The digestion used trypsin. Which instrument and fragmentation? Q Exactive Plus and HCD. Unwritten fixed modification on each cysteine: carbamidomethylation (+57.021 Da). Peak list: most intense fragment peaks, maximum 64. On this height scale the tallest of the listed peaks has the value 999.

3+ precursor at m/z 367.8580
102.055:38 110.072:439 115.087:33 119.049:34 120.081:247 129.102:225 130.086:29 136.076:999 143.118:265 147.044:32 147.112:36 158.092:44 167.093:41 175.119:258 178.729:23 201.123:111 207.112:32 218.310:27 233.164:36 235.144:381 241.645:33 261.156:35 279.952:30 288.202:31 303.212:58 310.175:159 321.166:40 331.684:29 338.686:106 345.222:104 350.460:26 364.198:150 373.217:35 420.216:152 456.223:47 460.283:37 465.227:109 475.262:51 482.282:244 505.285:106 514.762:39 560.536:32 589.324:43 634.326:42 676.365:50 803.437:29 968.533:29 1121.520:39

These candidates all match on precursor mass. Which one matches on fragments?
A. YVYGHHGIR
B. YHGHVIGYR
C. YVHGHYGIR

A: YVYGHHGIR. Ion matches (b and y): 9 for A, 1 for B and 4 for C.

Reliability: 99%
Fragment annotation: imm(H) at 110.072, imm(Y) at 136.076, y1-NH3 at 158.092, y1 at 175.119, a2 at 235.144, y4 2+ at 241.645, y2 at 288.202, y5 2+ at 310.175, y6 2+ at 338.686, y3 at 345.222, y7 2+ at 420.216, y4 at 482.282, y6 at 676.365